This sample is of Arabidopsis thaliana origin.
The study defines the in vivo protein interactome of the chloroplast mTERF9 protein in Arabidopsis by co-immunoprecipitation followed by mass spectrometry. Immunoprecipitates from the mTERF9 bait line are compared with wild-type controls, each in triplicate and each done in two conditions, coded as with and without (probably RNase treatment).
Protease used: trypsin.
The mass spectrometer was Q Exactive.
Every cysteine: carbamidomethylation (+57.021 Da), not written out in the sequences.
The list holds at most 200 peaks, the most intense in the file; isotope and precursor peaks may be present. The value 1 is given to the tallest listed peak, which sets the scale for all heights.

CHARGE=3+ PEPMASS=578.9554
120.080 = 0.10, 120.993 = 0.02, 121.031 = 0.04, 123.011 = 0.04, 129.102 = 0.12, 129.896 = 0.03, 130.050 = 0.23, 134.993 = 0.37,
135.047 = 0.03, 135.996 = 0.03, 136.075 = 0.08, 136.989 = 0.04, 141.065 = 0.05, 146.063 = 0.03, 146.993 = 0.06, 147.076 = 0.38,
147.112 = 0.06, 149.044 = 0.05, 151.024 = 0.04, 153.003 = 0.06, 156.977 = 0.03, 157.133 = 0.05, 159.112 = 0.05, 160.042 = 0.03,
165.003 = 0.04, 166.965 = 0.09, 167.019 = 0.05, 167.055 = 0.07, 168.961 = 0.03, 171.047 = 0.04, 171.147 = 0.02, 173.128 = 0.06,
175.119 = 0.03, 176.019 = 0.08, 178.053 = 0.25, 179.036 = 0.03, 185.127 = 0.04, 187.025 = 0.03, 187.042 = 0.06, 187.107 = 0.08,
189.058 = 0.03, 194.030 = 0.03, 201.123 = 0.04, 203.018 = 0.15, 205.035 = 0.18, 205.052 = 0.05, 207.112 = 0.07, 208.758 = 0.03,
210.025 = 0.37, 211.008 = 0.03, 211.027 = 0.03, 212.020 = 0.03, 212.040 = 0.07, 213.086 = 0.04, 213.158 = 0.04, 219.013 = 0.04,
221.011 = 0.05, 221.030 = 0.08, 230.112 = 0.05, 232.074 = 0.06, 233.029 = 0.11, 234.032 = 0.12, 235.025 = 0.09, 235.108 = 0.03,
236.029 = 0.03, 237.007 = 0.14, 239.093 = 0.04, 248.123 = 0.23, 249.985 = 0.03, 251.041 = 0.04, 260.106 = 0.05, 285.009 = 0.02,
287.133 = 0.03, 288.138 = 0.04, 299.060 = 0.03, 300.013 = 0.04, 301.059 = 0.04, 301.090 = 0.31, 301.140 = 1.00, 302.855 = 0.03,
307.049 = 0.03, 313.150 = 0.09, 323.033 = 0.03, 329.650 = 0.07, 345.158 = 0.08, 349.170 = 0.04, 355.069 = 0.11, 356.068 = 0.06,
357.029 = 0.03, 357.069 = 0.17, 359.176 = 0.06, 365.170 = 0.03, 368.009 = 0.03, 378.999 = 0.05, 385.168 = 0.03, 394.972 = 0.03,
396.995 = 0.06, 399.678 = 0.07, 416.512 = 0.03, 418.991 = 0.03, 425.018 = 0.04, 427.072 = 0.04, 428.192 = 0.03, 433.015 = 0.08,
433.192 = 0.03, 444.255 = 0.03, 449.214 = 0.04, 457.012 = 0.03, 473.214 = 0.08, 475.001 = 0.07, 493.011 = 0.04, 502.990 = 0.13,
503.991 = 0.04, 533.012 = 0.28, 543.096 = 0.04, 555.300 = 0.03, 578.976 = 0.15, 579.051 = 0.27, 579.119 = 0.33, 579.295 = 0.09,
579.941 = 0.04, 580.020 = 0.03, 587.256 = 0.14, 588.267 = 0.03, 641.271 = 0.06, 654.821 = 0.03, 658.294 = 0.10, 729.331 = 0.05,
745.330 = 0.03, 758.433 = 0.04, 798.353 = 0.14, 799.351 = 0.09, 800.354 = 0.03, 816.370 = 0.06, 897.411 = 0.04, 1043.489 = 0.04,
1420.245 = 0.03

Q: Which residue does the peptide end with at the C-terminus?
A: The residue is glutamine (Q).

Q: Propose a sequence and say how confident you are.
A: CALQNAASVAGMVLTTQ
Chance of being right: 0.99

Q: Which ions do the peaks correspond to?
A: 147.08 is y1, 248.12 is y2, 130.05 is y1-17, 587.26 is b5, 798.35 is b8-18, 658.29 is b6, 799.35 is b8-18 isotope, 345.16 is b3, 473.21 is b4, 232.07 is b2, 816.37 is b8, 641.27 is b6-17, 230.11 is y2-18, 729.33 is b7, 349.17 is y3, 1043.49 is b11, 800.35 is b8-18 2nd isotope

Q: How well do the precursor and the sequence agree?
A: The error is +0.2 ppm relative to the theoretical m/z of 578.9553.